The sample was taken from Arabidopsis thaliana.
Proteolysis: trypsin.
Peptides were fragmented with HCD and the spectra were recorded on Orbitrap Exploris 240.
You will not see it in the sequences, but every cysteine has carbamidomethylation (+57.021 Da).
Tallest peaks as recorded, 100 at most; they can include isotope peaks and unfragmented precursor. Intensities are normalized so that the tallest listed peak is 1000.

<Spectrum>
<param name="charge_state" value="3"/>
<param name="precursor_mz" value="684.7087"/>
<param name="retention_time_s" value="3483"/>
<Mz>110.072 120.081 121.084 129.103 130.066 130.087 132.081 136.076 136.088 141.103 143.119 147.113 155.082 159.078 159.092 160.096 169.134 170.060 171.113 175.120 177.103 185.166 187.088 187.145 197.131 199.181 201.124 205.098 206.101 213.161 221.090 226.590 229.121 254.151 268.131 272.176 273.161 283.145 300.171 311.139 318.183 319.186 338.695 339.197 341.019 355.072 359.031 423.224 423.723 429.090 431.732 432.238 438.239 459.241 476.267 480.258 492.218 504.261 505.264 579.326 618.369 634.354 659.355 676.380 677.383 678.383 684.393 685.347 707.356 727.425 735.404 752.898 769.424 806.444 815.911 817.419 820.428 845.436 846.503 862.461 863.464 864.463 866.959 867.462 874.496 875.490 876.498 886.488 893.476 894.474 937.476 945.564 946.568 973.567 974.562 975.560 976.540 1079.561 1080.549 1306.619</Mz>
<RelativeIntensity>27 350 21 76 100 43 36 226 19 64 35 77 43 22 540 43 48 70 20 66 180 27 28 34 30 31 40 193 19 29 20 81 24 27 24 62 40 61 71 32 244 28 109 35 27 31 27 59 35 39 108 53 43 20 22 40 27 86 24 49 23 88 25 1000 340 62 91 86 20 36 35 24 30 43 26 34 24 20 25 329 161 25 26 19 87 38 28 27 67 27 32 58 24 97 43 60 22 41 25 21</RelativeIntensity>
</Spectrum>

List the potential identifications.
VLRPGGFFVWSATPVYQK (confidence 99%)

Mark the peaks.
ion	m/z
immonium F	120.081
immonium F isotope	121.084
y1-H2O+	129.103
y1-NH3+	130.087
immonium Y	136.076
y1+	147.113
immonium W	159.092
immonium W isotope	160.096
a2+	185.166
b2+	213.161
y3+	438.239
y5+	634.354
b12++	659.355
b7+	727.425
y6+	735.404
y7+	806.444
a8+	846.503
b8+	874.496
y8+	893.476
y8+ isotope	894.474
a9+	945.564
a9+ isotope	946.568
b9+	973.567
b9+ isotope	974.562
y9+	1079.561

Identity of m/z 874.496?
The peak at m/z 874.496 is b8+: the first 8 residues (VLRPGGFF), charge 1+.